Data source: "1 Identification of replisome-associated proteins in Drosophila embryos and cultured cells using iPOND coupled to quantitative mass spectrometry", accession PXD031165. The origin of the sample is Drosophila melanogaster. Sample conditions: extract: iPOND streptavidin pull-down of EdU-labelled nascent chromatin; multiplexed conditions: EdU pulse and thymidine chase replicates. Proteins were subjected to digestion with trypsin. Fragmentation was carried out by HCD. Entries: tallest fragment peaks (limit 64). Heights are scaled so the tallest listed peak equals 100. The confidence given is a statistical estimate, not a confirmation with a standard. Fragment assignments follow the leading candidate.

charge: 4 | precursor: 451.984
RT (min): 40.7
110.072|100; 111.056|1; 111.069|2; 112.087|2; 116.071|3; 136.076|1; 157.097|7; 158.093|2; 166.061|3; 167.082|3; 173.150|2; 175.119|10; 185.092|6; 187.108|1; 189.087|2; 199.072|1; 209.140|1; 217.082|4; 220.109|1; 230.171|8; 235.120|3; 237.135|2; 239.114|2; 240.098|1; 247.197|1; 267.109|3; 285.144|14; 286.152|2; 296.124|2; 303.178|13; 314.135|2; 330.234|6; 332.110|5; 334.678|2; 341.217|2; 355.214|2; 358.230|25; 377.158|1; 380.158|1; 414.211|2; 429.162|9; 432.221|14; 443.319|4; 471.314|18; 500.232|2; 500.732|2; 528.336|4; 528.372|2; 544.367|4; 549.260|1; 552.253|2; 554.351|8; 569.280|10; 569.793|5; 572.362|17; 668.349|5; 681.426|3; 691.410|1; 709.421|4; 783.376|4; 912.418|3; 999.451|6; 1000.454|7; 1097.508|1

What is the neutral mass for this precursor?
It is 1803.907 Da, since (m/z − 1.00728) × 4 gives that value.

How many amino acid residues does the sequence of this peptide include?
It has 13 residues.

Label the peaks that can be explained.
110.07 is immonium H, 112.09 is immonium R-NH3, 157.10 is int(PS-CO), 158.09 is y1-NH3, 167.08 is int(PS-H2O), 175.12 is y1, 185.09 is int(PS), 189.09 is int(SE-CO), 199.07 is int(SE-H2O), 209.14 is int(VH-CO), 217.08 is int(SE), 230.17 is cleaved tag, 235.12 is int(HP), 237.14 is int(VH), 239.11 is int(TH), 267.11 is int(HE), 285.14 is y4++, 286.15 is y2-NH3, 296.12 is int(PSE-H2O), 303.18 is y2, 314.14 is int(PSE), 330.23 is a1, 332.11 is int(SED), 334.68 is y5++, 355.21 is b4++, 358.23 is b1, 414.21 is y3-H2O, 429.16 is int(PSED), 432.22 is y3, 443.32 is a2, 471.31 is b2, 500.23 is y8++, 500.73 is y8++ isotope, 544.37 is a3, 552.25 is y4-NH3, 554.35 is b3-H2O, 569.28 is y4, 572.36 is b3, 668.35 is y5, 681.43 is a4, 691.41 is b4-H2O, 709.42 is b4, 783.38 is y6, 912.42 is y7, 999.45 is y8, 1000.45 is y8 isotope

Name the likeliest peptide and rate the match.
- [TMT6plex]-QLTHPSEDVHEQR (confidence 99%)